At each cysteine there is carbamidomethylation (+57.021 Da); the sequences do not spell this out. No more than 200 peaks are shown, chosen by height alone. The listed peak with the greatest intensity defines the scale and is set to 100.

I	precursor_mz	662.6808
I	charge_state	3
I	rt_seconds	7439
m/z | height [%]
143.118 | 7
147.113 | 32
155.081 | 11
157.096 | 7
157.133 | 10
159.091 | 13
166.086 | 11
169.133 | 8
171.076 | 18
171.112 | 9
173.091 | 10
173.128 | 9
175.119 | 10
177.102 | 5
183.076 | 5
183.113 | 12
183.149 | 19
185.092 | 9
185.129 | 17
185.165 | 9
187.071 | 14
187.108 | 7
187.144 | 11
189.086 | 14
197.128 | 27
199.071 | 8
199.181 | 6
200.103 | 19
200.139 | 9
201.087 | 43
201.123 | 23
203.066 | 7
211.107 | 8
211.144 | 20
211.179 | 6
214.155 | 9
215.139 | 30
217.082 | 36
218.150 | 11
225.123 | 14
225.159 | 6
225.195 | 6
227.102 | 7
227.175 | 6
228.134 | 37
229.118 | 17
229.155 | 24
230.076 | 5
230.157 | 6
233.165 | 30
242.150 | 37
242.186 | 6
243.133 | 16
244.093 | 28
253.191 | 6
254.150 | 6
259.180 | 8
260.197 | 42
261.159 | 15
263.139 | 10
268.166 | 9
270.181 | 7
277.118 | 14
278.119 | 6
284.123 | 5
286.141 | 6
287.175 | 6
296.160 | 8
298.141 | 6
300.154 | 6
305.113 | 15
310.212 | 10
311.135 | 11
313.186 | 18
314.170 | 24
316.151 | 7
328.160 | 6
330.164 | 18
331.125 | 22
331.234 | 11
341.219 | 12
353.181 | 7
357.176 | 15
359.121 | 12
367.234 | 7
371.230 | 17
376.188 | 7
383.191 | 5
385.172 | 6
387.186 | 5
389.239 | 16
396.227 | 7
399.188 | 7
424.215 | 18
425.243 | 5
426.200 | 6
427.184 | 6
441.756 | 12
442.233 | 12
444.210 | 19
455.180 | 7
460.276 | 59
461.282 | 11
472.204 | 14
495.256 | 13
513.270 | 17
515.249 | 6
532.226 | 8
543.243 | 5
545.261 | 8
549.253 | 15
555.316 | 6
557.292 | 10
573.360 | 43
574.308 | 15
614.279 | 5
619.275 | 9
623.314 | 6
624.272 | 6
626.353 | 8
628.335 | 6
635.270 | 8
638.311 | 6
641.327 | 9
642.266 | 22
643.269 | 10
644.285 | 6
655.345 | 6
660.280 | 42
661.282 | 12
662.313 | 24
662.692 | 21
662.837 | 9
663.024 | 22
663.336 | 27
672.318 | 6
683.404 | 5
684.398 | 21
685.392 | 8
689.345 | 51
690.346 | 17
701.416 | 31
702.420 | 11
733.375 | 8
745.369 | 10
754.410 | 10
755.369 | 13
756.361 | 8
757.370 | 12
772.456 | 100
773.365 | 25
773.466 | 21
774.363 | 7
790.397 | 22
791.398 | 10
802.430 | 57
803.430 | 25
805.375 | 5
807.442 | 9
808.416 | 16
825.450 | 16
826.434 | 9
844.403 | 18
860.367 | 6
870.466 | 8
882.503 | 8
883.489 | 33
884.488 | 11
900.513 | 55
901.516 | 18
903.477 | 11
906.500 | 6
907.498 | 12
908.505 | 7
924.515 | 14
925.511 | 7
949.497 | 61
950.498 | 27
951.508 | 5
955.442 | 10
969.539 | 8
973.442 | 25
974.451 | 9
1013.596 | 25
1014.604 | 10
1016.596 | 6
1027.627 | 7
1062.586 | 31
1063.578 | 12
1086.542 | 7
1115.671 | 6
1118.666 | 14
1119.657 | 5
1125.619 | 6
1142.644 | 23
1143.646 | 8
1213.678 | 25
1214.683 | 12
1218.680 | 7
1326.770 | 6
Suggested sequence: TDLSDQIAELQAQIAELK (99%)
Mods: none | Monoisotopic mass: 1985.0317 Da | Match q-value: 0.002 | Precursor neutral mass: 1985.021 Da | Specificity: one end was not made by the enzyme | Stretches of unproven order: T1-D2, S4-D5
Ions assigned: 147.113 [y1]; 189.086 [a2]; 199.071 [b2-H2O]; 217.082 [b2]; 242.186 [y2-H2O]; 260.197 [y2]; 296.160 [int. IAE-H2O]; 298.141 [int. DLS-H2O]; 313.186 [int. QIA]; 314.170 [int. IAE]; 316.151 [int. DLS]; 328.160 [int. QAQ]; 330.164 [b3]; 331.125 [int. SDQ]; 357.176 [int. DQI]; 371.230 [y3-H2O]; 389.239 [y3]; 399.188 [b4-H2O]; 441.756 [y8-H2O++]; 444.210 [int. LSDQ]; 460.276 [y4]; 461.282 [y4 isotope]; 532.226 [b5]; 573.360 [y5]; 642.266 [b6-H2O]; 643.269 [b6-H2O isotope]; 660.280 [b6]; 661.282 [b6 isotope]; 683.404 [y6-H2O]; 684.398 [y6-NH3]; 701.416 [y6]; 702.420 [y6 isotope]; 745.369 [a7]; 772.456 [y7]; 773.365 [b7]; 773.466 [y7 isotope]; 774.363 [b7 isotope]; 844.403 [b8]; 882.503 [y8-H2O]; 883.489 [y8-NH3]; 884.488 [y8-NH3 isotope]; 900.513 [y8]; 901.516 [y8 isotope]; 955.442 [b9-H2O]; 973.442 [b9]; 974.451 [b9 isotope]; 1013.596 [y9]; 1014.604 [y9 isotope]; 1125.619 [y10-NH3]; 1142.644 [y10]; 1143.646 [y10 isotope]; 1213.678 [y11]; 1214.683 [y11 isotope]; 1326.770 [y12]

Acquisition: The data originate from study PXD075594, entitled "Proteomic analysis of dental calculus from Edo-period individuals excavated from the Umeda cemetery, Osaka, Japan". Organism of origin: Homo sapiens. Protein digestion was performed with trypsin. Acquired on Q Exactive Plus with HCD.